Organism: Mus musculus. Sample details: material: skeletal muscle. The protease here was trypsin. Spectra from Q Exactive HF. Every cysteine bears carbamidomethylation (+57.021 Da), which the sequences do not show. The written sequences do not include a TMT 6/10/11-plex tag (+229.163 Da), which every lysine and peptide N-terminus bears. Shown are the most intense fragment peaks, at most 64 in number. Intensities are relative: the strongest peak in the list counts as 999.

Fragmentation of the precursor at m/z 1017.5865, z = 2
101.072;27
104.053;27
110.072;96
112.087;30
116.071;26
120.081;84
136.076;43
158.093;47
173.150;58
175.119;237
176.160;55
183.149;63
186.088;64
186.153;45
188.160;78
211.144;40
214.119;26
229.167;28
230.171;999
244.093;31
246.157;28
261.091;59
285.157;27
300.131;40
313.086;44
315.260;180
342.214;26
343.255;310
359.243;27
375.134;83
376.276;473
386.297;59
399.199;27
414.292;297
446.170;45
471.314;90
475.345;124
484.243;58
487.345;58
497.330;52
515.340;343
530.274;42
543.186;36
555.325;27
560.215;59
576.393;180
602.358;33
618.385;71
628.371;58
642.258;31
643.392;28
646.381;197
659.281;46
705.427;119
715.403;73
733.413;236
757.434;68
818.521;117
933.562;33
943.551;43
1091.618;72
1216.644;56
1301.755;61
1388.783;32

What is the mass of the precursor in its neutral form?
The value is 2033.158 Da, the product of (m/z − 1.00728) and 2.

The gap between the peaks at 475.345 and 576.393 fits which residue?
A residue mass of 101.048, that of threonine (T), matches the observed gap of 101.048.

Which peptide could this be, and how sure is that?
1. LATMSPIGTDLETVK: 99%

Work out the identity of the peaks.
104.05  imm M
183.15  PI-CO internal
211.14  PI internal
230.17  cleaved tag
315.26  a1
343.26  b1
376.28  y1
386.30  a2
414.29  b2
475.35  y2
484.24  PIGTD internal
487.35  a3
497.33  b3-H2O
515.34  b3
576.39  y3
618.39  a4
628.37  b4-H2O
646.38  b4
715.40  b5-H2O
733.41  b5
818.52  y5
943.55  b7
1091.62  y8
1216.64  b10
1301.76  y10
1388.78  y11

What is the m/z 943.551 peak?
Identity of m/z 943.551: b7 - the first 7 residues (LATMSPI), charge 1+.

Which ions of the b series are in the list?
b1, b2, b3, b4, b5, b7 and b10.

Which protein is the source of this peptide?
Dystonin (Dst, Q91ZU6), residues 6112 to 6126.